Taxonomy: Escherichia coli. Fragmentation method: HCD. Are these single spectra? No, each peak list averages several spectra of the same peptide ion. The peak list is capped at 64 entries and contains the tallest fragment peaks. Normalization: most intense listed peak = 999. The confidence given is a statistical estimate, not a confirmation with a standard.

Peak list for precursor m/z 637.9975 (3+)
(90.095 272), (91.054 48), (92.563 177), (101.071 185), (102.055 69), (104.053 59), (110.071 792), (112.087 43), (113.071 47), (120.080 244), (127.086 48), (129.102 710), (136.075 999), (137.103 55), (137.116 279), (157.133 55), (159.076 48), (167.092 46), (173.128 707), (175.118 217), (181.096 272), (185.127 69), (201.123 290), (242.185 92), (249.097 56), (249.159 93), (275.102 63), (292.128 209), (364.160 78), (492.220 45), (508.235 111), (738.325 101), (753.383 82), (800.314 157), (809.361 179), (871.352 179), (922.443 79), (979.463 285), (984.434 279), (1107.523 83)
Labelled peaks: immonium Q = 101.071, immonium E = 102.055, immonium M = 104.053, immonium H = 110.071, immonium R-NH3 = 112.087, a2 = 173.128, y1 = 175.118, b2 = 201.123, internal PEH = 364.160, internal PEHQ = 492.220, y4 = 508.235, y6 = 738.325, y7 = 809.361, y8 = 922.443, y9 = 979.463, y10 = 1107.523
Call: SLLKPEHQGLATEVMCR - firm
Modifications: none
Calculated mass: 1910.9706 Da
Protein's organism: Escherichia coli